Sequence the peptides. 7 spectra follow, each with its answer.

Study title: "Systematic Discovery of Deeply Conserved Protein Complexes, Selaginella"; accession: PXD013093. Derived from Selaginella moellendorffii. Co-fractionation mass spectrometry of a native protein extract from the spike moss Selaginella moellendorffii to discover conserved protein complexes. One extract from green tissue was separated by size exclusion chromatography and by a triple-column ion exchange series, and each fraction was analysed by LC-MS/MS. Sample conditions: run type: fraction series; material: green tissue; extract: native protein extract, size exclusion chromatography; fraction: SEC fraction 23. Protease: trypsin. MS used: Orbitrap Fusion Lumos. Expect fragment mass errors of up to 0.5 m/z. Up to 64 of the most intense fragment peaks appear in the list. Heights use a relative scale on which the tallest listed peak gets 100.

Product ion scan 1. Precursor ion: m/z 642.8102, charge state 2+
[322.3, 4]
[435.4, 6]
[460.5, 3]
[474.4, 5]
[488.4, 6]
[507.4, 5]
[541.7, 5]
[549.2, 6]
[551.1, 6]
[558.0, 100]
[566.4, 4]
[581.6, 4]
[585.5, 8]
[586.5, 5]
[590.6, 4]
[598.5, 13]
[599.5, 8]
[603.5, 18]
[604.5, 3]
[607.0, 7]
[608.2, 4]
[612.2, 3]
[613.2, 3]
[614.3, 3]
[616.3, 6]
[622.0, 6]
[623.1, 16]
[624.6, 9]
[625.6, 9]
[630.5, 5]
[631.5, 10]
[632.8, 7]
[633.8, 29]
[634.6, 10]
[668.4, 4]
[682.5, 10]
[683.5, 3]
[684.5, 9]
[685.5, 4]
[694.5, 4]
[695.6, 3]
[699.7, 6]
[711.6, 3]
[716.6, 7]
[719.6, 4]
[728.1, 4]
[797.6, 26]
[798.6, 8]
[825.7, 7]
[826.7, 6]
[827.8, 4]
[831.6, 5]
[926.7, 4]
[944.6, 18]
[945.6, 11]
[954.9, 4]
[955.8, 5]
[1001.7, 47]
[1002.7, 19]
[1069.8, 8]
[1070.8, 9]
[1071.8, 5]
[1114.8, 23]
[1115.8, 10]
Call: AVLGFDGDDTFK
Confidence: very high
Error: +1.9 ppm
Backbone bonds with an ion: 5 of 11
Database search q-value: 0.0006
Neutral mass: 1283.606 Da
Peak identities:
  682.5 y6
  797.6 y7
  944.6 y8
  1001.7 y9
  1114.8 y10
  558.0 y10++
  488.4 b5
  603.5 b6
  598.5 y11-H2O++
  585.5 b6-H2O
  460.5 a5
  633.8 p-H2O++
  604.5 b6 iso1
  683.5 y6 iso1
  798.6 y7 iso1
  945.6 y8 iso1
  1002.7 y9 iso1
  1115.8 y10 iso1

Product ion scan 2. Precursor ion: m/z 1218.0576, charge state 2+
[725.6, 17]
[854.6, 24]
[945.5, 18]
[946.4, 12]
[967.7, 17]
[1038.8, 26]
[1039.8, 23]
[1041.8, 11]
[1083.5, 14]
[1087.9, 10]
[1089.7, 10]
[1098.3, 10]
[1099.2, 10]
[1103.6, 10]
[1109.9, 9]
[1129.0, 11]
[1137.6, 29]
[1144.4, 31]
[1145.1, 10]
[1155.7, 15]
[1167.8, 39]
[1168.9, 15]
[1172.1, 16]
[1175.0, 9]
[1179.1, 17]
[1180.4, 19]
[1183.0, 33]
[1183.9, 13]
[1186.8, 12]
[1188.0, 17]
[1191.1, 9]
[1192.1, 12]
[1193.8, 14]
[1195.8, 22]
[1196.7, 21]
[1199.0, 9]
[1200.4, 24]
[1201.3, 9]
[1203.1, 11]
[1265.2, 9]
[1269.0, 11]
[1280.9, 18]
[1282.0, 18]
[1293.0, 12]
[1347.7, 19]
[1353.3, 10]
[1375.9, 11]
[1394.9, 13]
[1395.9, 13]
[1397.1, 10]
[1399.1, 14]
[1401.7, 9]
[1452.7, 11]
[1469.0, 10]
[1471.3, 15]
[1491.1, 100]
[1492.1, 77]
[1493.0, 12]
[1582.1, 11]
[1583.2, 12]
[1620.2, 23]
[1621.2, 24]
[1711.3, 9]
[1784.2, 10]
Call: AFGDFDYEPLLEALEGDTGYGR
Confidence: high
Error: +1.7 ppm
Backbone bonds with an ion: 8 of 21
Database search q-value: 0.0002
Taxon: Selaginella moellendorffii
Neutral mass: 2434.101 Da
Peak identities:
  725.6 y7
  854.6 y8
  967.7 y9
  1038.8 y10
  1167.8 y11
  1280.9 y12
  1491.1 y14
  1183.0 y21++
  945.5 b8
  1155.7 b10
  1269.0 b11
  1469.0 b13
  1582.1 b14
  1375.9 y13-H2O
  946.4 b8 iso1
  1168.9 y11 iso1
  1282.0 y12 iso1
  1492.1 y14 iso1
  1583.2 b14 iso1

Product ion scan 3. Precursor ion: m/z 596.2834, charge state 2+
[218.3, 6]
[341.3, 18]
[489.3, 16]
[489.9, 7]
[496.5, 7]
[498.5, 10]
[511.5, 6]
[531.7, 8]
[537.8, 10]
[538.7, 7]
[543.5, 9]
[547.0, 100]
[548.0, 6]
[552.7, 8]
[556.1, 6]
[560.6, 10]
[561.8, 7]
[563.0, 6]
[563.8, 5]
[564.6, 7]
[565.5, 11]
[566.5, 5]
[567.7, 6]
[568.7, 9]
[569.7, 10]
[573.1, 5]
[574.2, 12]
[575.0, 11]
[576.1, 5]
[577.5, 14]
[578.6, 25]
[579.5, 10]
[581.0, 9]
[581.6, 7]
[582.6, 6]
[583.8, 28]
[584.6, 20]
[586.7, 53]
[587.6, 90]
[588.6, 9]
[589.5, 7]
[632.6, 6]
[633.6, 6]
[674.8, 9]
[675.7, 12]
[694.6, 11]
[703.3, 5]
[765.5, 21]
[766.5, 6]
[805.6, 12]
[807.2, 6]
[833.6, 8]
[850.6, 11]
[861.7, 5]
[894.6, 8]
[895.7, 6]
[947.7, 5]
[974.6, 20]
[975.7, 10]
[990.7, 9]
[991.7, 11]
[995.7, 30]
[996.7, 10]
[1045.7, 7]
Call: VPTEAEMTDAK
Confidence: very high
Error: +2.8 ppm
Backbone bonds with an ion: 8 of 10
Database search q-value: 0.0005
Neutral mass: 1190.552 Da
Peak identities:
  218.3 y2
  565.5 y5
  694.6 y6
  765.5 y7
  894.6 y8
  995.7 y9
  547.0 y10++
  974.6 b9
  1045.7 b10
  498.5 b5 or y9++
  587.6 p-H2O++
  566.5 y5 iso1
  766.5 y7 iso1
  895.7 y8 iso1
  975.7 b9 iso1
  996.7 y9 iso1

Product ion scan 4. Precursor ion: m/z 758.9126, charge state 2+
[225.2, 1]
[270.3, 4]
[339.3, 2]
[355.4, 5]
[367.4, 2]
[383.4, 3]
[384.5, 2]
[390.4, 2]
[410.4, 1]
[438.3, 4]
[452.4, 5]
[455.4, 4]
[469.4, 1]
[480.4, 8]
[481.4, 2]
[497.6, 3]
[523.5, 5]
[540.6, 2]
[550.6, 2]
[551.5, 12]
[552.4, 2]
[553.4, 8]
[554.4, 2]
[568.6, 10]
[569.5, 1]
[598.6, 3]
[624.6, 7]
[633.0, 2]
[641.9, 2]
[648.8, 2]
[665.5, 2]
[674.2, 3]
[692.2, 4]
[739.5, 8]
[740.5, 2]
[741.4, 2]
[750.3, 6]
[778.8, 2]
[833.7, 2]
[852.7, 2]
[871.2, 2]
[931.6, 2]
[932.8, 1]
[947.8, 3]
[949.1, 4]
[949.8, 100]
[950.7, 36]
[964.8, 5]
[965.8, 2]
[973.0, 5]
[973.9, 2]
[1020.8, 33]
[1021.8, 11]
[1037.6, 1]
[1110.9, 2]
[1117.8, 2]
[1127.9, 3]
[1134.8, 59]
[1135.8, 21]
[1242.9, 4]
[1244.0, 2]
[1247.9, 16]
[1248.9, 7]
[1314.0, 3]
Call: IGVINAPLWYDAGK
Confidence: very high
Error: +1.4 ppm
Backbone bonds with an ion: 11 of 13
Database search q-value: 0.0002
Neutral mass: 1515.811 Da
Peak identities:
  390.4 y4
  553.4 y5
  739.5 y6
  852.7 y7
  949.8 y8
  1020.8 y9
  1134.8 y10
  1247.9 y11
  624.6 y11++
  674.2 y12++
  270.3 b3
  383.4 b4
  497.6 b5
  568.6 b6
  665.5 b7
  964.8 b9
  1127.9 b10
  1242.9 b11
  1314.0 b12
  931.6 y8-H2O
  480.4 b5-NH3
  550.6 b6-H2O
  551.5 b6-NH3
  947.8 b9-NH3
  355.4 a4
  540.6 a6
  750.3 p-H2O++
  481.4 b5-NH3 iso1
  552.4 b6-NH3 iso1
  554.4 y5 iso1
  569.5 b6 iso1
  740.5 y6 iso1
  950.7 y8 iso1
  965.8 b9 iso1
  1021.8 y9 iso1
  1135.8 y10 iso1
  1244.0 b11 iso1
  1248.9 y11 iso1

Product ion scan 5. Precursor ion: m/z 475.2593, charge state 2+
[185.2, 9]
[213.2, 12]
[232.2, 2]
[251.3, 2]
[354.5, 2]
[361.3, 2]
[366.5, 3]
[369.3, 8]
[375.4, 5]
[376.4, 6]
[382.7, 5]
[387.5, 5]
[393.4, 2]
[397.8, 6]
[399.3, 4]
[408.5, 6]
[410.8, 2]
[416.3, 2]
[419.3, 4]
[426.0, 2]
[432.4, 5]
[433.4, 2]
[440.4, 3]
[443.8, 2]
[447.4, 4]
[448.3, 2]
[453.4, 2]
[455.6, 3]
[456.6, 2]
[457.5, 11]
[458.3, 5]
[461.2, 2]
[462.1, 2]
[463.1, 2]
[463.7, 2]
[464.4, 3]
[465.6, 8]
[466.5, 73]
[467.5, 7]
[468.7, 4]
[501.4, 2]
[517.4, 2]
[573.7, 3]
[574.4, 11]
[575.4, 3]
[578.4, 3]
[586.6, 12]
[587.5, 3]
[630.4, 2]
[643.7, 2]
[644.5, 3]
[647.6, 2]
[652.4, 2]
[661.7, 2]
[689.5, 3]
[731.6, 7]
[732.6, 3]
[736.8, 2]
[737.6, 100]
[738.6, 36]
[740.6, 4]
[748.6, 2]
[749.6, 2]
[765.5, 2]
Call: VIYVNEGR
Confidence: high
Error: +1.2 ppm
Backbone bonds with an ion: 4 of 7
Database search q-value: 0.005
Neutral mass: 948.504 Da
Peak identities:
  232.2 y2
  361.3 y3
  574.4 y5
  737.6 y6
  369.3 y6++
  213.2 b2
  376.4 b3
  457.5 b4-H2O
  185.2 a2
  466.5 p-H2O++
  575.4 y5 iso1
  738.6 y6 iso1

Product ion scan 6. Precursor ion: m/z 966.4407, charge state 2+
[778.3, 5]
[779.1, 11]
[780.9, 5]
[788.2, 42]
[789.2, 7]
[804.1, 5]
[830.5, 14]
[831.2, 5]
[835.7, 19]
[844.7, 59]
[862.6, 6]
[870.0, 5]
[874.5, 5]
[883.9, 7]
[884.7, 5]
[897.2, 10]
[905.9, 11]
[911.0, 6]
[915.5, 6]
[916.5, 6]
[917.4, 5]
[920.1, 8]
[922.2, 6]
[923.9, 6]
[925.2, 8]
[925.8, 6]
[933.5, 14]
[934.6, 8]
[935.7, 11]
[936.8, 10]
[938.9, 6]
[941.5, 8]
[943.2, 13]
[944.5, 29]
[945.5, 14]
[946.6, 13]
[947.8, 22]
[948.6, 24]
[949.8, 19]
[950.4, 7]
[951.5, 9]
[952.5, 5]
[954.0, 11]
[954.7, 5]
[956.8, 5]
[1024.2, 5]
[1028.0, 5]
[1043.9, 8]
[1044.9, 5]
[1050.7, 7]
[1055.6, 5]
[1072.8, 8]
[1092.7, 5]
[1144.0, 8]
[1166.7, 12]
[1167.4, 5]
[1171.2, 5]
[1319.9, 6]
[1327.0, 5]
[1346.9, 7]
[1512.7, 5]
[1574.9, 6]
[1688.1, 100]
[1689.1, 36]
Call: TQIEDDKDVDSEQAIPE
Confidence: high
Error: +1.3 ppm
Backbone bonds with an ion: 3 of 16
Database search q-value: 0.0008
Neutral mass: 1930.867 Da
Peak identities:
  830.5 b7
  1574.9 b14
  788.2 b14++
  1688.1 b15
  844.7 b15++
  1689.1 b15 iso1

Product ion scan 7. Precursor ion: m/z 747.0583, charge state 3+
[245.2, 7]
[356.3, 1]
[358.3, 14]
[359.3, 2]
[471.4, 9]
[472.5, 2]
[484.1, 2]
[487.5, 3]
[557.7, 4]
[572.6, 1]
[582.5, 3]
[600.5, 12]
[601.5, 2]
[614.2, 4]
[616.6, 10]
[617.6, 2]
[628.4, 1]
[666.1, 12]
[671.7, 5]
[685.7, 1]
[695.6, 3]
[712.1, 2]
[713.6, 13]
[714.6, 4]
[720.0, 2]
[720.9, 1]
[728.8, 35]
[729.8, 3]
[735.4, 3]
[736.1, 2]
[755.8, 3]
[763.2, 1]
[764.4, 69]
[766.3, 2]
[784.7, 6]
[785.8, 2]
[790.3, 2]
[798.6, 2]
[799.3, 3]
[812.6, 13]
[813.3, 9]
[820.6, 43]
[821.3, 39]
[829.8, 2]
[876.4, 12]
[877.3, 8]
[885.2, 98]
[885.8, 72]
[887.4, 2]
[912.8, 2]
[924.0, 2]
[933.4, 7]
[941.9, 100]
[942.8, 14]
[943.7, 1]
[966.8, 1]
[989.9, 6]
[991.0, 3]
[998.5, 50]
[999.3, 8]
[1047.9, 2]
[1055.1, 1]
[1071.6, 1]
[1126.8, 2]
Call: DELLEIANDLFHNVEAGVLK
Confidence: very high
Error: -0.1 ppm
Backbone bonds with an ion: 13 of 19
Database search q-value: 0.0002
Neutral mass: 2238.153 Da
Peak identities:
  487.5 y5
  616.6 y6
  484.1 y9++
  557.7 y10++
  614.2 y11++
  671.7 y12++
  728.8 y13++
  764.4 y14++
  820.6 y15++
  885.2 y16++
  941.9 y17++
  998.5 y18++
  666.1 y18+++
  245.2 b2
  358.3 b3
  471.4 b4
  600.5 b5
  713.6 b6
  784.7 b7
  1126.8 b10
  912.8 b16++
  582.5 b5-H2O
  695.6 b6-H2O
  812.6 b14++ or y8-NH3
  359.3 b3 iso1
  472.5 b4 iso1
  601.5 b5 iso1
  617.6 y6 iso1
  714.6 b6 iso1
  785.8 b7 iso1